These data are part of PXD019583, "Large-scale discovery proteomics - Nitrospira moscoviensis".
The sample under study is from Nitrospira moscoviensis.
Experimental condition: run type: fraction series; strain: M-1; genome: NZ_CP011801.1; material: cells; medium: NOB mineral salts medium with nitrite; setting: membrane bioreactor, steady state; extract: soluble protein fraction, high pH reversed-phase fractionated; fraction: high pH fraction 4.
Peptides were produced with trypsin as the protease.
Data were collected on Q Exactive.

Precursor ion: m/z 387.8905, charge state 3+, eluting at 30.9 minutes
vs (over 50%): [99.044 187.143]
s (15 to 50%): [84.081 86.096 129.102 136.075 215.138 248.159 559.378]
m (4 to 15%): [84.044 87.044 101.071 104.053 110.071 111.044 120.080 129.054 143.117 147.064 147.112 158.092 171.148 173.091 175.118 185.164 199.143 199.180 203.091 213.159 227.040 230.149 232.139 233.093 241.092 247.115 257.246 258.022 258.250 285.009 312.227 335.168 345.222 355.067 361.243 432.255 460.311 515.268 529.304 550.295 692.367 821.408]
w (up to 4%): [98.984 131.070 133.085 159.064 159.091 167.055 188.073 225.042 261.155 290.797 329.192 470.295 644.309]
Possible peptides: {"VLKEYPSLGR": 0.99}
Chemical formula: C53H88N14O15 | Theoretical neutral mass: 1160.6554 Da | Backbone bonds with an ion: 8 of 9 | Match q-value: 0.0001 | Source protein: Plasmid stabilization system (NITMOv2_1312, A0A0K2G9X1) | Neutral mass: 1160.650 Da | Residues the ladder does not order: V1-L2
Annotation:
86.096,imm L/I
84.081,imm K-NH3
136.075,imm Y
345.222,y3
175.118,y1
432.255,y4
185.164,a2
529.304,y5
84.044,imm E-H2O
213.159,b2
232.139,y2
158.092,y1-NH3
821.408,y7
692.367,y6
470.295,b4